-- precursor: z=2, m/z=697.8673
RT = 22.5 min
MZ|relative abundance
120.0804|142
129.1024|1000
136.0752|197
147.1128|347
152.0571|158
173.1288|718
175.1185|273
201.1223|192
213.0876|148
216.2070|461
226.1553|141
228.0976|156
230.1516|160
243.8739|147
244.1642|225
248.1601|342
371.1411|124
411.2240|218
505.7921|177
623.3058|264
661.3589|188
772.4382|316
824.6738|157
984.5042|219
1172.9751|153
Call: TVTREGKPDYTK
Assignment confidence: 0.90
Calculated mass: 1393.7201 Da
Precursor error: -0.1 ppm
Backbone bonds with an ion: 5 of 11
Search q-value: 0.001
Annotation:
mz,ion
129.1024,y1-H2O
136.0752,Y immonium
147.1128,y1
173.1288,a2
201.1223,b2
213.0876,int(PD)
226.1553,int(KP)
230.1516,y2-H2O
248.1601,y2
411.2240,y3
623.3058,y5
772.4382,b7
984.5042,b9

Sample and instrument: Sample conditions: material: conidial surface peptides (trypsin shaving); medium: potato dextrose agar. Digestion of the proteins employed trypsin. These spectra were measured on Q Exactive HF.